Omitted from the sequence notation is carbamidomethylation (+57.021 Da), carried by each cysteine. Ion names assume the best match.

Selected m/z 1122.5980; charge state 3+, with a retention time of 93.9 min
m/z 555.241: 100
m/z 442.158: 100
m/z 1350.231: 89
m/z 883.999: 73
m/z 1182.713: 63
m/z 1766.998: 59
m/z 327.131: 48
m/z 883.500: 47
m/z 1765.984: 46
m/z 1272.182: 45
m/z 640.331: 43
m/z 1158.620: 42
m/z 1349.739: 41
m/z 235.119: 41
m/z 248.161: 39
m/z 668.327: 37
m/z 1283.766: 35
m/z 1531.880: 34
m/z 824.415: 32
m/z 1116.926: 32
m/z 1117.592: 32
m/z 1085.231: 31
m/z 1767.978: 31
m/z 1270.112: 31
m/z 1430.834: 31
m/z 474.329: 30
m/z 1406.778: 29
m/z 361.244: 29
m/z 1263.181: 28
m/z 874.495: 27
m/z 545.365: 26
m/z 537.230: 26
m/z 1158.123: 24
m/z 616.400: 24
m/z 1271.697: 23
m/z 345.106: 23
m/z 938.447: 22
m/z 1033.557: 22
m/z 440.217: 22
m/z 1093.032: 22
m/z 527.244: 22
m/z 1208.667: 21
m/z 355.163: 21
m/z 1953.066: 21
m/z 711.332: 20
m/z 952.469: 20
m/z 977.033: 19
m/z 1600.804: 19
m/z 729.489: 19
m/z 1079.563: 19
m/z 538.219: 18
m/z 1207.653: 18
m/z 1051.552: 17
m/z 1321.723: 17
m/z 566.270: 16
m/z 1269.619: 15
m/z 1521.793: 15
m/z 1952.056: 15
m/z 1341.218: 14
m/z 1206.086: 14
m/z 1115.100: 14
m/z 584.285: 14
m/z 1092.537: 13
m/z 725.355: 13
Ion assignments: internal PH at 235.119, y2 at 248.161, internal PND at 327.131, internal NDD at 345.106, internal PEQ at 355.163, y3 at 361.244, b4 at 440.217, internal PNDD at 442.158, y4 at 474.329, b5-H2O at 537.230, b5-NH3 at 538.219, y5 at 545.365, b5 at 555.241, internal PHTFT at 584.285, y6 at 616.400, a6 at 640.331, b6 at 668.327, b7 at 725.355, y7 at 729.489, b8 at 824.415, y16-H2O++ at 874.495, y16++ at 883.500, y16++ iso1 at 883.999, b9 at 952.469, b10 at 1051.552, b20++ at 1092.537, b20++ iso1 at 1093.032, prec-NH3+++ at 1116.926, y21++ at 1158.123, y21++ iso1 at 1158.620, y11 at 1182.713, y22++ at 1207.653, y23-NH3++ at 1263.181, b23++ at 1269.619, b23++ iso1 at 1270.112, y23++ at 1271.697, y12 at 1283.766, y25-NH3++ at 1341.218, y25++ at 1349.739, y25++ iso1 at 1350.231, y13 at 1430.834, y14 at 1531.880, b15 at 1600.804, y16 at 1765.984, y16 iso1 at 1766.998, y18 at 1952.056, y18 iso1 at 1953.066
Shortlist:
  LPNDDIGVQVSYLGEPHTFTPEQVLAALLTK (99%)
Modifications: none; Precursor error: +5.0 ppm; Bond coverage: 20 of 30; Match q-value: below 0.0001; Measured neutral mass: 3364.772 Da; Order not shown by the fragments: L1-D4, S11-L13, G14-E15, P16-H17, P21-Q23, T30-K31

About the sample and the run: Peptides were generated by digestion with trypsin. Fragmentation method: HCD.